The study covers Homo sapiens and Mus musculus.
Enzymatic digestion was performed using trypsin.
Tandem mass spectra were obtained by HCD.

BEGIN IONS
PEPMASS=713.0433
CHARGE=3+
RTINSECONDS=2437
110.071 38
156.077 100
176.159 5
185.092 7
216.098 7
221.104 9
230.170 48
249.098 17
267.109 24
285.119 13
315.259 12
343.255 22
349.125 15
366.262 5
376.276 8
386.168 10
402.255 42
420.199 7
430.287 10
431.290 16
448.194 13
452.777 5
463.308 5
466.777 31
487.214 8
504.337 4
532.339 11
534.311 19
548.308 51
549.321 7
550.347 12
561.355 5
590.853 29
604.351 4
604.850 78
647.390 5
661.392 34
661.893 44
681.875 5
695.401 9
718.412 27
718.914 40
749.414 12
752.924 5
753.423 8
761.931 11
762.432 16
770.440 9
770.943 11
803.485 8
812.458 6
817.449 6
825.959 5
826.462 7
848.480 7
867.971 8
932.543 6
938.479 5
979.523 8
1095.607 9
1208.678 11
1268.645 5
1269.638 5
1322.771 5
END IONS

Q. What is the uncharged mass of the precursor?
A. 2136.108 Da = 3 × (m/z − 1.00728).

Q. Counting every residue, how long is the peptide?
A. 14 residues long.

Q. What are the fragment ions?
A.
- y1, 156.077
- y2, 285.119
- y3, 386.168
- y4, 487.214
- b3(2+), 402.255
- b4, 932.543
- b4(2+), 466.777
- b5, 1095.607
- b5(2+), 548.308
- b6(2+), 604.850
- b7(2+), 661.392
- b8(2+), 718.412
- b9(2+), 761.931
- b10(2+), 825.959
- y2-H2O, 267.109
- b9-H2O(2+), 752.924
- b9-NH3(2+), 753.423
- b10-NH3(2+), 817.449
- b11-NH3(2+), 867.971
- int SQ, 216.098
- imm(H), 110.071
- cleaved tag, 230.170
- b7(2+) isotope, 661.893
- b8(2+) isotope, 718.914
- b9(2+) isotope, 762.432
- b10(2+) isotope, 826.462

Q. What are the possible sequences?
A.
#1 [TMT6plex]-TK[TMT6plex]DEYLINSQTTEH, 0.99